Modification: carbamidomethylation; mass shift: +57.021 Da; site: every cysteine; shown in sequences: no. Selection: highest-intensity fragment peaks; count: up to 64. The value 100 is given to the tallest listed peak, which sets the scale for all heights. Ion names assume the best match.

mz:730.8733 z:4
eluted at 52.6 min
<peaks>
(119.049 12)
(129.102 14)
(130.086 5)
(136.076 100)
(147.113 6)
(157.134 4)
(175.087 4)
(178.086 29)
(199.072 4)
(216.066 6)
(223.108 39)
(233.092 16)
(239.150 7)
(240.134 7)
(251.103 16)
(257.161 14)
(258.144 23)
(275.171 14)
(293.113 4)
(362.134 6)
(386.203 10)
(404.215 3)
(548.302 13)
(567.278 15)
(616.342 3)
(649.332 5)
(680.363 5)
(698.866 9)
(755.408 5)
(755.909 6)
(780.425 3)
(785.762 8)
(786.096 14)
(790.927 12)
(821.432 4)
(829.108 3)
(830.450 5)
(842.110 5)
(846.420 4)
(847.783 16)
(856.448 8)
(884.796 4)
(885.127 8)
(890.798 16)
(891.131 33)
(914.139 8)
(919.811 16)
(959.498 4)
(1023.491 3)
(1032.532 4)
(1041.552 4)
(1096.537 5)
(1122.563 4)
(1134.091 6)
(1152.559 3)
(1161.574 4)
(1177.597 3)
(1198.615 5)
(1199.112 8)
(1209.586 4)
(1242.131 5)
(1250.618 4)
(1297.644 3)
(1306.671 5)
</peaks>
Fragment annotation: 147.113 -> y1 +K, 275.171 -> y2 +Q, 404.215 -> y3 +E, 567.278 -> y4 +Y, 680.363 -> y5 +I, 548.302 -> y8++ +RKM, 649.332 -> y10++ +SD, 698.866 -> y11++ +V, 755.408 -> y12++ +I, 790.927 -> y13++ +A, 856.448 -> y14++ +M, 785.762 -> y19+++, 847.783 -> y21+++ +GE, 890.798 -> y22+++ +E, 919.811 -> y23+++ +S, 251.103 -> b2 +YS, 1209.586 -> b10, 1177.597 -> b20++, 129.102 -> y1-H2O, 130.086 -> y1-NH3, 257.161 -> y2-H2O, 258.144 -> y2-NH3, 386.203 -> y3-H2O, 233.092 -> b2-H2O, 362.134 -> b3-H2O, 1250.618 -> b21-NH3++, 223.108 -> a2, 293.113 -> int. YE, 136.076 -> Imm-Y, 755.909 -> y12++ M+1, 786.096 -> y19+++ M+1, 891.131 -> y22+++ M+1
ID: YSEGEIRFNLMAIVSDRKMIYEQK
How sure: firm
Chemical formula: C129H206N34O39S2 | Theoretical neutral mass: 2919.4623 Da | Precursor error: +0.6 ppm | Protein match: Ubiquitin carboxyl-terminal hydrolase isozyme L5 (UCHL5, Q9Y5K5) | Neutral mass: 2919.464 Da

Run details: Biological source: Homo sapiens. The enzyme used for digestion was trypsin. The technique used to fragment the peptides was HCD.